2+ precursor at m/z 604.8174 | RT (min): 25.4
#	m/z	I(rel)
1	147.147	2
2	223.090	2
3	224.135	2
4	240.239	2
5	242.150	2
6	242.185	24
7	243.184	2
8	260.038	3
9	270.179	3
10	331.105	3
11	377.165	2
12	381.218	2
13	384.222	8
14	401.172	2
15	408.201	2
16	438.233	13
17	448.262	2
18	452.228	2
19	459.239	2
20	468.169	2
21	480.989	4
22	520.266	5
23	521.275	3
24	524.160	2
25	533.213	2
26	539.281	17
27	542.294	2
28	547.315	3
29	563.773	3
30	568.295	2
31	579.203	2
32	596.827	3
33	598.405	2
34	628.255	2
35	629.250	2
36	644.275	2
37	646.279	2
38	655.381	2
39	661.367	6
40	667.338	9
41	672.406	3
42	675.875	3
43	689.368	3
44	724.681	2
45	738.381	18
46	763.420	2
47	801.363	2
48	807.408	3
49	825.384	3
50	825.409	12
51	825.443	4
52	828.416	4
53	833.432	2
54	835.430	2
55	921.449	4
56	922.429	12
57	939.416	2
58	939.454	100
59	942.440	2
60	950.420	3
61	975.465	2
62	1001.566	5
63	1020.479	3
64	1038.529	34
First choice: [+57.0215]-IVNSAQTGSFK (moderate)
Precursor neutral mass: 1207.620 Da
What each peak is:
mz,ion
242.185,a2
270.179,b2
381.218,y3
384.222,b3
438.233,y4
521.275,y5-H2O
539.281,y5
542.294,b5
667.338,y6
738.381,y7
807.408,y8-H2O
825.409,y8
828.416,b8
921.449,y9-H2O
922.429,y9-NH3
939.454,y9
1038.529,y10

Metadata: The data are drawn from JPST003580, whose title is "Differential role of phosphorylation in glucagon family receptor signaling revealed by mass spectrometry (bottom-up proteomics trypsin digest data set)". organism=Homo sapiens. Conditions of this sample: strain: FreeStyle 293-F; material: cells; treatment: GIP (1-42); dose: 1 µM; time: 10 min. Digested with trypsin.